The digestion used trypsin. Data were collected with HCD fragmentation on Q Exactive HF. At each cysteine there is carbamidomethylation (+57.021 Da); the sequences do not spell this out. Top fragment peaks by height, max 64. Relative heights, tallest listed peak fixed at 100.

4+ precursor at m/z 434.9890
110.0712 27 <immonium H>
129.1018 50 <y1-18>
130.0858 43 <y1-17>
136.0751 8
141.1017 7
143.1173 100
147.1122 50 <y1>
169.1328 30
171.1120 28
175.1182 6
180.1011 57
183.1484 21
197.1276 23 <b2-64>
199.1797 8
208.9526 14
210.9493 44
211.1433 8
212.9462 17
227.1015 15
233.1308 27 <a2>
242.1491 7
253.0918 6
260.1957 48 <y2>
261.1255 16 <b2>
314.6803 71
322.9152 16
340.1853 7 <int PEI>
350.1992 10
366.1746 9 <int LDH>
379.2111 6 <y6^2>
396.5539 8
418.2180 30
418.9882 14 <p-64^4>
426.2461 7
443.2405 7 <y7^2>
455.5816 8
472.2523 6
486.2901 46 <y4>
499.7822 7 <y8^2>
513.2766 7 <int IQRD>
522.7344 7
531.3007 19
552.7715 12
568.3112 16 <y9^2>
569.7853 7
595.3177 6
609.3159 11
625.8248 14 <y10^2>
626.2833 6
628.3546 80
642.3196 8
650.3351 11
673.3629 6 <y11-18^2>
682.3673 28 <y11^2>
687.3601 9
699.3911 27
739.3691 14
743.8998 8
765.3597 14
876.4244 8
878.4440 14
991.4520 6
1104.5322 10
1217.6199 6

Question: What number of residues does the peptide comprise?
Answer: 14 amino acid residues.

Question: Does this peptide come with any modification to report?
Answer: Yes, this peptide carries oxidation on M2.

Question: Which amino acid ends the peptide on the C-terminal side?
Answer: Lysine (K).

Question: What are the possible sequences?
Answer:
1. LM[+15.9949]ILDHIQRDPEIK (prob. 0.99)

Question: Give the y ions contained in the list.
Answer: y1, y2, y4, y6, y7, y8, y9, y10 and y11.